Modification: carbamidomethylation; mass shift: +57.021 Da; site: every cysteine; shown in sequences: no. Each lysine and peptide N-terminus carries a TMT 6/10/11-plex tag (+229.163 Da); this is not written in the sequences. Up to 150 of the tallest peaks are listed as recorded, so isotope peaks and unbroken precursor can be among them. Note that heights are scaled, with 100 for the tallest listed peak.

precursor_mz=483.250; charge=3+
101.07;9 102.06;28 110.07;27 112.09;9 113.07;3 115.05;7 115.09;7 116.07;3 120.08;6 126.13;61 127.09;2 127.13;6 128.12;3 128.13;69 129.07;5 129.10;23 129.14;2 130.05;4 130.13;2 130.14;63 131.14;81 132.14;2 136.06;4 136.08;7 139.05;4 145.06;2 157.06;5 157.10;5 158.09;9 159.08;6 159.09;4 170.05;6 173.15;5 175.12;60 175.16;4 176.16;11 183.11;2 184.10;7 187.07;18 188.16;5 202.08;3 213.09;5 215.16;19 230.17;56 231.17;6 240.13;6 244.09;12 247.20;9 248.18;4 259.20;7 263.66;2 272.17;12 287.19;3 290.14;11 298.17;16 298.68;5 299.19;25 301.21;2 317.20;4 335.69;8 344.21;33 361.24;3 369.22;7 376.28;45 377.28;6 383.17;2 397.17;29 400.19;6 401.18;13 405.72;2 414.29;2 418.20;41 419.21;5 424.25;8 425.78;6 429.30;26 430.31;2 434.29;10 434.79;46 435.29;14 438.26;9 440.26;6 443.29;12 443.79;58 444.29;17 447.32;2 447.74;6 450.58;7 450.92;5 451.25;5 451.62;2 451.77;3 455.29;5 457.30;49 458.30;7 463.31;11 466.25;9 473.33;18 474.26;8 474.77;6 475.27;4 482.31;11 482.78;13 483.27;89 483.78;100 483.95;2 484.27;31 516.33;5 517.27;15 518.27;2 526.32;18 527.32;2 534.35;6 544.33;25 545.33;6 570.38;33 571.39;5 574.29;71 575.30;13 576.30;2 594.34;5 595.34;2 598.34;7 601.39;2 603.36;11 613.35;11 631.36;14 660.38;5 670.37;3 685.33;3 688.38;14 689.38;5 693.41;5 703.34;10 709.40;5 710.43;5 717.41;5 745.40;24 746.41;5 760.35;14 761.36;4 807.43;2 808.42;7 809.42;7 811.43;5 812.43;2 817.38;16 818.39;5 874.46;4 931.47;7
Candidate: GGISSGGEGVQDR (99%)
Modifications: only the fixed ones
Monoisotopic mass: 1446.7266 Da
Cleavages seen: 12 of 12
Protein: A-kinase anchor protein 8 (Akap8, Q9DBR0)
Measured neutral mass: 1446.728 Da
Fragment matches:
tag reporter 131.14
y5 574.29
tag reporter 128.13
tag reporter 130.14
tag reporter 126.13
y1 175.12
cleaved tag 230.17
b3 457.30
y3 418.20
b2 344.21
E immonium 102.06
a3 429.30
b4 544.33
b7 745.40
b4-H2O 526.32
y8 817.38
y4 517.27
y7 760.35
b6 688.38
b5 631.36
y5 M+1 575.30
y3-NH3 401.18
internal-GGE 244.09
a5 603.36
y2 290.14
b5-H2O 613.35
y6 703.34
y1-NH3 158.09
Q immonium 101.07
R-NH3 immonium 112.09
b3 M+1 458.30
a1 259.20
b9 931.47
cleaved tag M+1 231.17
b4 M+1 545.33
y3-H2O 400.19
tag reporter 127.13
b7 M+1 746.41
a4 516.33
y8 M+1 818.39
b6 M+1 689.38
a7 717.41
y3 M+1 419.21
b8 874.46
y7 M+1 761.36
b1 287.19
y6-H2O 685.33
internal-SGG 202.08
b6-H2O 670.37
tag reporter 128.12
b4-H2O M+1 527.32
tag reporter M+1 132.14
tag reporter 129.14
tag reporter 130.13
y5 M+2 576.30
a3 M+1 430.31
y4 M+1 518.27

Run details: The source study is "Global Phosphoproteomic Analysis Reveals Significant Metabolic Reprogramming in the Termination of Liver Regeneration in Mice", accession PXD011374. Material from Mus musculus was analysed. The study maps protein phosphorylation in mouse liver at day 5 after partial hepatectomy, the termination phase of liver regeneration. It compares this with control liver. Samples were TMT-labelled and pooled, fractionated by high-pH reverse-phase chromatography, and phosphopeptides were enriched before LC-MS/MS. Sample details: material: liver; extract: phosphopeptides (IMAC enrichment). Protease used: trypsin. Setup: Q Exactive Plus, HCD.